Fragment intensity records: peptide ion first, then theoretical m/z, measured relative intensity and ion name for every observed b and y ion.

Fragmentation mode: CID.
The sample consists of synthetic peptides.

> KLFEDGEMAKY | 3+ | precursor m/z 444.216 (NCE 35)
    182.081 [4270] <y1+>
    191.110 [392] <y3++>
    195.131 [129] <b3++>
    242.186 [1294] <b2+>
    256.630 [4343] <y4++>
    259.652 [101] <b4++>
    310.176 [1360] <y2+>
    317.166 [652] <b5++>
    321.152 [549] <y5++>
    349.663 [676] <y6++>
    381.213 [8618] <y3+>
    389.255 [2710] <b3+>
    407.176 [608] <y7++>
    410.198 [7700] <b7++>
    471.697 [404] <y8++>
    475.718 [1891] <b8++>
    511.237 [670] <b9++>
    512.254 [10000] <y4+>
    518.297 [1581] <b4+>
    545.232 [881] <y9++>
    575.284 [3340] <b10++>
    601.774 [321] <y10++>
    633.324 [891] <b5+>
    641.296 [663] <y5+>
    690.346 [974] <b6+>
    698.318 [121] <y6+>
    813.345 [56] <y7+>
    819.388 [2861] <b7+>
    950.429 [34] <b8+>
    1021.466 [397] <b9+>

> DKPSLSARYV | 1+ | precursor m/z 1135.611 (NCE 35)
    341.182 [4] <b3+>
    428.214 [10] <b4+>
    437.251 [17] <y3+>
    508.288 [32] <y4+>
    541.298 [21] <b5+>
    595.320 [77] <y5+>
    628.330 [9] <b6+>
    699.367 [40] <b7+>
    708.404 [63] <y6+>
    795.436 [113] <y7+>
    855.468 [284] <b8+>
    892.489 [511] <y8+>
    1018.532 [191] <b9+>
    1020.584 [10000] <y9+>

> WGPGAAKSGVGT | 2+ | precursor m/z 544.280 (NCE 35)
    177.087 [158] <y2+>
    244.108 [375] <b2+>
    276.155 [22] <y3+>
    333.177 [20] <y4+>
    334.679 [24] <b7++>
    341.161 [150] <b3+>
    345.693 [6] <y8++>
    374.203 [2] <y9++>
    378.195 [12] <b8++>
    398.182 [204] <b4+>
    406.706 [11] <b9++>
    420.209 [146] <y5+>
    422.730 [10000] <y10++>
    451.241 [550] <y11++>
    456.240 [184] <b10++>
    469.219 [1125] <b5+>
    484.751 [228] <b11++>
    540.257 [7] <b6+>
    548.304 [42] <y6+>
    619.341 [1587] <y7+>
    668.352 [310] <b7+>
    690.378 [424] <y8+>
    747.400 [400] <y9+>
    755.383 [56] <b8+>
    812.405 [105] <b9+>
    844.452 [902] <y10+>
    901.474 [363] <y11+>
    911.473 [724] <b10+>
    968.495 [102] <b11+>

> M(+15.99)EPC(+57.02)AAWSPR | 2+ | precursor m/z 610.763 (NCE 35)
    175.119 [70] <y1+>
    272.172 [840] <y2+>
    277.085 [1786] <b2+>
    308.664 [989] <y5++>
    344.182 [60] <y6++>
    359.204 [3240] <y3+>
    374.138 [104] <b3+>
    424.198 [103] <y7++>
    472.724 [6270] <y8++>
    534.169 [201] <b4+>
    537.245 [133] <y9++>
    545.283 [1379] <y4+>
    605.206 [17] <b5+>
    616.320 [477] <y5+>
    676.243 [804] <b6+>
    687.357 [547] <y6+>
    847.388 [293] <y7+>
    862.322 [2607] <b7+>
    944.441 [10000] <y8+>
    949.354 [836] <b8+>
    1046.407 [92] <b9+>
    1073.483 [160] <y9+>

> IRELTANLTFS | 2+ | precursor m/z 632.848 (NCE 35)
    253.118 [3257] <y2+>
    270.192 [562] <b2+>
    307.187 [46] <b5++>
    354.166 [1467] <y3+>
    399.235 [523] <b3+>
    456.269 [458] <b8++>
    467.250 [1379] <y4+>
    506.793 [3640] <b9++>
    512.319 [1514] <b4+>
    576.306 [866] <y10++>
    580.327 [10000] <b10++>
    613.367 [1798] <b5+>
    652.330 [499] <y6+>
    684.404 [2231] <b6+>
    753.378 [798] <y7+>
    798.447 [2172] <b7+>
    866.462 [211] <y8+>
    911.531 [6030] <b8+>
    995.504 [1169] <y9+>
    1012.579 [8574] <b9+>
    1151.605 [72] <y10+>
    1159.647 [69] <b10+>